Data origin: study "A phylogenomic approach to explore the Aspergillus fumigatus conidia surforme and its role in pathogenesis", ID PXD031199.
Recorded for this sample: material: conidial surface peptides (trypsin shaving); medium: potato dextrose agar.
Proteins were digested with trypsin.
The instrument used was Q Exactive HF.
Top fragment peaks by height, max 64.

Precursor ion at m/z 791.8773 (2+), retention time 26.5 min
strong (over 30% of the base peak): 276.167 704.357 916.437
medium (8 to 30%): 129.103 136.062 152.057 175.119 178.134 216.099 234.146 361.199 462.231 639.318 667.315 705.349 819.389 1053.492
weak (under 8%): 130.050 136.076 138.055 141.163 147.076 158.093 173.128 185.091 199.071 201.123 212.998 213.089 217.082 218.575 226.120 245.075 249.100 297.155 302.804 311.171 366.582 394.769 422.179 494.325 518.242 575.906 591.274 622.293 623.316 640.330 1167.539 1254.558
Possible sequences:
1. LSQSNHPDIEGETR, probability 99%
Cleavages seen: 10 of 13; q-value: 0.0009; Specificity: one end was not made by the enzyme; Order taken from the database: L1-S2, Q3-S4, G11-E12
Matched peaks:
* 916.437 = y8
* 276.167 = y2
* 704.357 = y6
* 175.119 = y1
* 639.318 = a6
* 462.231 = y4
* 667.315 = b6
* 1053.492 = y9
* 819.389 = y7
* 216.099 = SQ internal
* 591.274 = y5
* 158.093 = y1-NH3
* 1167.539 = y10
* 311.171 = b3-H2O
* 213.089 = PD internal
* 201.123 = b2
* 518.242 = y9-H2O(2+)
* 173.128 = a2
* 185.091 = PD-CO internal